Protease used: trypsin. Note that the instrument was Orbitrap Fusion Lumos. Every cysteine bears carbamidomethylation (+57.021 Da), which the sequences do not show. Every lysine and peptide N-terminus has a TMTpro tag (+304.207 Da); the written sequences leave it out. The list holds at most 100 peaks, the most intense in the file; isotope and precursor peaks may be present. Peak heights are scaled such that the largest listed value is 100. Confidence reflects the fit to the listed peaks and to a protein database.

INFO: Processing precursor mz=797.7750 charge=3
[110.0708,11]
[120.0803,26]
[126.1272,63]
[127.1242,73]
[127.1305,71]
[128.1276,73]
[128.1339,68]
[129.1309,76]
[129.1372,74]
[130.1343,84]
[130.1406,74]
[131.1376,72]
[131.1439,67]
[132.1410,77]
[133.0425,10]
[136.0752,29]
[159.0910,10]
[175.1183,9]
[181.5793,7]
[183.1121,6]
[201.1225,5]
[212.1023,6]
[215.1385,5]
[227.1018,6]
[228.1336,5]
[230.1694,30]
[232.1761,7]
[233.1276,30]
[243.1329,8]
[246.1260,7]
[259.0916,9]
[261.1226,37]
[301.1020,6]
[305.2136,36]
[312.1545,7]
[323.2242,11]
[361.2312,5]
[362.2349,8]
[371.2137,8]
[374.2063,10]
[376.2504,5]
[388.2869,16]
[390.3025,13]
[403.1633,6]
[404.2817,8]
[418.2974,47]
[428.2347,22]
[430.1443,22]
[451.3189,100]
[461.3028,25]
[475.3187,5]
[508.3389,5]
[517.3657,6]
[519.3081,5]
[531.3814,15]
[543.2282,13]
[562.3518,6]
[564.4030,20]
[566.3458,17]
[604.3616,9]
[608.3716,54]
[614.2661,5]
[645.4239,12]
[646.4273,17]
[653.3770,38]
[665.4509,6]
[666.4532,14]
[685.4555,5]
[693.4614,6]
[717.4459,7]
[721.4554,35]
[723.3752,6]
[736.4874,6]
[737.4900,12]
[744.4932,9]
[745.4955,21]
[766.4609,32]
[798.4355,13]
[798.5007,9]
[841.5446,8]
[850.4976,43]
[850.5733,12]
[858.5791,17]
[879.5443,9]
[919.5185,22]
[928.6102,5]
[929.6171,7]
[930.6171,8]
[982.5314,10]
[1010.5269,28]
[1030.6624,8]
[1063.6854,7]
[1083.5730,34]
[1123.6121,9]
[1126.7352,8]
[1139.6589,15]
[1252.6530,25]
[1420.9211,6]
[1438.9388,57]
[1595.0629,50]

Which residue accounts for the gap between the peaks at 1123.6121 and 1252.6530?
The spacing of 129.0409 matches glutamate (E), whose residue mass is 129.0426.

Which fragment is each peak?
ion	m/z
y1+	451.3189
y2+	566.3458
y3+	653.3770
y4+	766.4609
y5+	879.5443
y7+	1139.6589
b1+	362.2349
b2+	461.3028
b3+	608.3716
b4+	721.4554
b5+	850.4976
b6+	1010.5269
b7+	1123.6121
b8+	1252.6530
a4+	693.4614
a6+	982.5314
internal PYI	374.2063
internal LEC	403.1633
imm F	120.0803
imm C(cam)	133.0425
imm Y	136.0752
intact tag	305.2136
reporter	126.1272
reporter	127.1242
reporter	127.1305
reporter	128.1276
reporter	128.1339
reporter	129.1309
reporter	129.1372
reporter	130.1343
reporter	130.1406
reporter	131.1376
reporter	131.1439
reporter	132.1410

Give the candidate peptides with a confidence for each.
GVFLECLEPYILSDK - 99%
Likely also present: LLNVLATIK [z=2] - b2+ 531.3814, y2+ 564.4030, b3+ 645.4239, y3+ 665.4509, y4+ 736.4874, b4+ 744.4932, b6+ 928.6102